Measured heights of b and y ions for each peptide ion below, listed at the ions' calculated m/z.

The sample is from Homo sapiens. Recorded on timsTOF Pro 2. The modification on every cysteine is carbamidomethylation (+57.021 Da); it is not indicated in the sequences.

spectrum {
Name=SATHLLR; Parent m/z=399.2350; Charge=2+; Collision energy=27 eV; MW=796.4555
mz           height       annotation
======================================
288.20       374          y(2)
397.18       467          b(4)
401.29       986          y(3)
510.27       213          b(5)
538.35       790          y(4)
639.39       999          y(5)
710.43       151          y(6)
}

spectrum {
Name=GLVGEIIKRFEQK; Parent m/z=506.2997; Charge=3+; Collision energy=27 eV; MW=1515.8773
mz           height       annotation
======================================
275.17       251          y(2)
474.78       306          y(7)++
595.85       516          y(9)++
624.36       999          y(10)++
673.89       303          y(11)++
}

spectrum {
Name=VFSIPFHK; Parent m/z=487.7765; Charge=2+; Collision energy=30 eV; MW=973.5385
mz           height       annotation
======================================
247.14       270          b(2)
284.17       225          y(2)
334.18       329          b(3)
431.24       180          y(3)
528.29       999          y(4)
641.38       159          y(5)
728.41       732          y(6)
875.48       197          y(7)
}

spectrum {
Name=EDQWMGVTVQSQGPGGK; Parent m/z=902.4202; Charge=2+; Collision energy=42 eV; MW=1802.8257
mz           height       annotation
======================================
358.21       512          y(4)
373.14       836          b(3)
415.23       602          y(5)
543.29       397          y(6)
559.21       554          b(4)
630.32       913          y(7)
690.26       468          b(5)
747.28       429          b(6)
758.38       288          y(8)
846.35       429          b(7)
857.45       269          y(9)
947.39       263          b(8)
958.50       999          y(10)
1046.46      250          b(9)
1057.56      365          y(11)
1114.59      756          y(12)
1174.52      301          b(10)
1245.63      163          y(13)
1261.55      179          b(11)
1431.70      237          y(14)
}

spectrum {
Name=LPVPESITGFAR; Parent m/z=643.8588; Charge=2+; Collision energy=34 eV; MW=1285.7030
mz           height       annotation
======================================
310.21       516          b(3)
450.25       157          y(4)
536.31       733          b(5)
551.29       487          y(5)
623.34       286          b(6)
664.38       503          y(6)
736.42       290          b(7)
751.41       298          y(7)
837.47       491          b(8)
880.45       467          y(8)
977.51       999          y(9)
1076.57      503          y(10)
1173.63      322          y(11)
}